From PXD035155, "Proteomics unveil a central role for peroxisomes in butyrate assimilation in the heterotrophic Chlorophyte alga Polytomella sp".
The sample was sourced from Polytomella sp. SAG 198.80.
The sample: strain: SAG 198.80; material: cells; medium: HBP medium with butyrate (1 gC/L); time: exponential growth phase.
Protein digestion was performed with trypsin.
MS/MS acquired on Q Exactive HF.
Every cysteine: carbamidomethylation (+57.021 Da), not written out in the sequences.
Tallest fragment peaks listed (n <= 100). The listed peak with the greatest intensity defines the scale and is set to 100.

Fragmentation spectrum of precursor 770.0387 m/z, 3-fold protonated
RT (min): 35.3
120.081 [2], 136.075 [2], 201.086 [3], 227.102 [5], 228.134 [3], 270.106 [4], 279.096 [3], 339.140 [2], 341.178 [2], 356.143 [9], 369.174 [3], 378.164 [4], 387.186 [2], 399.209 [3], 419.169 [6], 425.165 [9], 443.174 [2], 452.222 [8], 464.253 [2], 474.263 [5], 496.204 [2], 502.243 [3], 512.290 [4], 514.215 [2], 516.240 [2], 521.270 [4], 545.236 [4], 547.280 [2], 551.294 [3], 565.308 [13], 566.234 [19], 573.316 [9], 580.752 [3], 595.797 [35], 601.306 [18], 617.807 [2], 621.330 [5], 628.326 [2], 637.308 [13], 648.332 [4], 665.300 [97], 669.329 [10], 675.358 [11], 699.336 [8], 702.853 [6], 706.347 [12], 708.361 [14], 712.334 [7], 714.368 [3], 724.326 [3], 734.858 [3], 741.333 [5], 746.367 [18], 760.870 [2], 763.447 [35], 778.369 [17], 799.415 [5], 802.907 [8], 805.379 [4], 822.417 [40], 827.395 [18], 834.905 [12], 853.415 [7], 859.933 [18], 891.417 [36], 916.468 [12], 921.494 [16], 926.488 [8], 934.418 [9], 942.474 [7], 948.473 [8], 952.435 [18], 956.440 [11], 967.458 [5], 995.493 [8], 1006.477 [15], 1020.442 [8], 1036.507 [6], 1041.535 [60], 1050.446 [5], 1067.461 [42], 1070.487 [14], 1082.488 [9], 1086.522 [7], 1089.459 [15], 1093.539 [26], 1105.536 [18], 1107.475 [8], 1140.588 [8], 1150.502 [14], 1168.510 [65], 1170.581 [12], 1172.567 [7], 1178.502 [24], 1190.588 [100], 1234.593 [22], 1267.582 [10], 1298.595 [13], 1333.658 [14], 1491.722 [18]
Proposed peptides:
  GSHGIIVVYDVTDEDSFNNVK (prob. 0.99)
Mods: none | Molecular formula: C101H154N26O36 | Theoretical neutral mass: 2307.1019 Da | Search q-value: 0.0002 | Neutral mass: 2307.094 Da
Peaks accounted for:
120.08,immonium F
136.08,immonium Y
339.14,b_4
378.16,internal VYD
452.22,b_5
474.26,y_4
521.27,b_10++
565.31,b_6
621.33,y_5
708.36,y_6
763.45,b_8
805.38,y_7-H2O
934.42,y_8-H2O
952.44,y_8
1041.54,b_10
1050.45,y_9-NH3
1067.46,y_9
1140.59,b_11
1150.50,y_10-H2O
1168.51,y_10
1267.58,y_11
Looks chimeric with: EAFPGDVFYLHSR [z=2] - b_2 201.09, y_3 399.21, y_4 512.29, y_5 675.36, y_7 921.49, y_9 1093.54, y_10 1190.59